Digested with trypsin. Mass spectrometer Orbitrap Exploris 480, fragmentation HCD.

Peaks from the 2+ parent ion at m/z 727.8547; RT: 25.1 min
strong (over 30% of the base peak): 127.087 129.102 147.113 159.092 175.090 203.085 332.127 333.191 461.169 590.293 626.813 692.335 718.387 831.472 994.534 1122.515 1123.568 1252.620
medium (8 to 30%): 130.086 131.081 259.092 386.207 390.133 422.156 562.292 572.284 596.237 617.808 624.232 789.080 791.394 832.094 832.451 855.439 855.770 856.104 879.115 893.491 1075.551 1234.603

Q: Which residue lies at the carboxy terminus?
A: Lysine (K).

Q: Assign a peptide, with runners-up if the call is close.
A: AMEEYIKGAEWK (0.99)

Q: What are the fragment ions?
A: 147.113: y1, 333.191: y2, 590.293: y5, 718.387: y6, 831.472: y7, 994.534: y8, 1123.568: y9, 562.292: y9++, 1252.620: y10, 626.813: y10++, 692.335: y11++, 203.085: b2, 332.127: b3, 461.169: b4, 624.232: b5, 1122.515: b10, 129.102: y1-H2O, 130.086: y1-NH3, 572.284: y5-H2O, 1234.603: y10-H2O, 617.808: y10-H2O++, 175.090: a2, 596.237: a5, 259.092: internal EE, 390.133: internal MEE, 422.156: internal EEY, 159.092: imm. W

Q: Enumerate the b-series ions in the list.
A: b2, b3, b4, b5 and b10.

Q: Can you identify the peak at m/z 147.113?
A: Ion y1 is the peak at m/z 147.113: the last residue (K), charge 1+.

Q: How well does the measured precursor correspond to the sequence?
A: A theoretical m/z of 727.8529 puts the error at +2.5 ppm.

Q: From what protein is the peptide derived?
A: Uncharacterized protein (Amuc_1656, B2UM31), residues 88 to 99.